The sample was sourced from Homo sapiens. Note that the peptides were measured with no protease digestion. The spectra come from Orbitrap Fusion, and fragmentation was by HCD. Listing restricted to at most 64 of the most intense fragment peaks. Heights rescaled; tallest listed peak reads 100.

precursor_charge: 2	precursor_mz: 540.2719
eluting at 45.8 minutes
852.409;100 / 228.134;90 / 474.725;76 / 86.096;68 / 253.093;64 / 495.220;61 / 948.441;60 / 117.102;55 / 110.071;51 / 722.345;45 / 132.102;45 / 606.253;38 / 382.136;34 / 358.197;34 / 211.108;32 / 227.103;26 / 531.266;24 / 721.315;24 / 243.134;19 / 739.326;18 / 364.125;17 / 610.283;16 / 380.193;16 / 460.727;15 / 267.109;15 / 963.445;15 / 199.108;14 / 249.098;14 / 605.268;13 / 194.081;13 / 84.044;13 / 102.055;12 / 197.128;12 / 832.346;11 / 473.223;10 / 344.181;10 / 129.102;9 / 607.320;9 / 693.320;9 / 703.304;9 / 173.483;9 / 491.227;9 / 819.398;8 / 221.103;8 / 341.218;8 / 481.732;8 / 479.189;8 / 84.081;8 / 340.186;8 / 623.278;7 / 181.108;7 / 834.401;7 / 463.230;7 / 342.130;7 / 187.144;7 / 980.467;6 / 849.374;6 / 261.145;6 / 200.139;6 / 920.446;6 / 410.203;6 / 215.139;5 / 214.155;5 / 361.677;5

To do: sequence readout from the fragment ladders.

Taking the precursor at m/z 540.2719 with its charge of 2+, we get a neutral mass of 1078.529 Da.

Start at 19.018 (water plus a proton) and follow the y series from the C-terminus:
y1 132.102: +113.084 = L/I
y2 261.145: +129.043 = E
y3 358.197: +97.052 = P
y4 473.223: +115.026 = D
y5 610.283: +137.060 = H
y6 739.326: +129.043 = E
y7 852.409: +113.083 = L/I
y8 980.467: +128.058 = Q
Last y -> MH+ (whole peptide): 99.07 = V

The b-ion series, read from the N-terminus, with a start of 1.007 (one proton):
b2 228.134: +227.127 = a gap that fits A + R, or L/I + N, or Q + V (order open)
b3 341.218: +113.084 = L/I
b5 607.320: +266.102 = a gap that fits E + H (order open)
b6 722.345: +115.025 = D
b7 819.398: +97.053 = P
b8 948.441: +129.043 = E
MH+ less water exceeds the last b ion by 113.08, corresponding to L/I

Peptide matched to the spectrum: VQIEHDPEL, computed mass 1078.529 Da. The ladders do not distinguish L from I.

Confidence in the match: confident
Assignments: immonium E-H2O 84.044, immonium L/I 86.096, immonium E 102.055, immonium H 110.071, y1 132.102, int. PE-CO 199.108, a2 200.139, b2-NH3 211.108, int. PE 227.103, b2 228.134, y2-H2O 243.134, int. EH-H2O 249.098, int. HD 253.093, y2 261.145, int. EH 267.109, y3-H2O 340.186, b3 341.218, int. DPE 342.130, y3 358.197, b6 2+ 361.677, int. EHD-H2O 364.125, int. IEH 380.193, int. EHD 382.136, b7 2+ 410.203, y4 473.223, b8 2+ 474.725, int. EHDP 479.189, y8-H2O 2+ 481.732, int. IEHD 495.220, precursor-H2O 2+ 531.266, b5 607.320, y5 610.283, y6-H2O 721.315, b6 722.345, y6 739.326, b7 819.398, y7-H2O 834.401, y7 852.409, a8 920.446, b8 948.441, y8-NH3 963.445, y8 980.467